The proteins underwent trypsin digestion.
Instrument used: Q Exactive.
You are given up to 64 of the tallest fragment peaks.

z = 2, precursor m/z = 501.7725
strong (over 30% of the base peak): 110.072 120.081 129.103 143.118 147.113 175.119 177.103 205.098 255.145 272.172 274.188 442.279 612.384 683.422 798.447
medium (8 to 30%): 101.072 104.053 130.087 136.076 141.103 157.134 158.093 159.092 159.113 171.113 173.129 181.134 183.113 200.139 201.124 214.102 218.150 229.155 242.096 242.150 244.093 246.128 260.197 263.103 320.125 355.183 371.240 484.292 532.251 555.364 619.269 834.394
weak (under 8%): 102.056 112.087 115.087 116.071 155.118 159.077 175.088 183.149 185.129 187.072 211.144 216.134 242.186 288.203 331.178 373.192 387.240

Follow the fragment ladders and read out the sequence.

Converting the precursor at m/z 501.7725 (2+) to neutral mass gives 1001.530 Da.

We read the y series from the C-terminus, starting from water plus a proton (19.018):
y1 175.119: +156.101 = R
y2 272.172: +97.053 = P
y3 371.240: +99.068 = V
y4 442.279: +71.039 = A
y5 555.364: +113.085 = L/I
y6 612.384: +57.020 = G
y7 683.422: +71.038 = A
y8 798.447: +115.025 = D
Delta (MH+ - last y): 204.09 = perhaps F + G (order unknown)

b ions in order from the N-terminus, measured from a proton (1.007):
b2 205.098: +204.091 = perhaps F + G (order unknown)
b3 320.125: +115.027 = D

These steps get as far as [204.091 Da]DAGLAVPR, leaving the gaps open. Mass does not tell L from I, so L stands for either.

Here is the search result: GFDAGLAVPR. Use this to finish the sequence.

204.091: GF, 204.090 by calculation
Its calculated mass is 1001.529 Da, and the precursor gives 1001.530.

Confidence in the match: 99%
Labelled peaks: 112.087 imm R-NH3 | 120.081 imm F | 143.118 int. GL-CO | 157.134 int. LA-CO | 158.093 y1-NH3 | 159.077 int. DA-CO | 171.113 int. GL | 175.119 y1 | 177.103 a2 | 185.129 int. LA | 187.072 int. DA | 205.098 b2 | 242.150 int. AGL | 244.093 int. DAG | 255.145 y2-NH3 | 263.103 int. FD | 272.172 y2 | 320.125 b3 | 371.240 y3 | 442.279 y4 | 555.364 y5 | 612.384 y6 | 683.422 y7 | 798.447 y8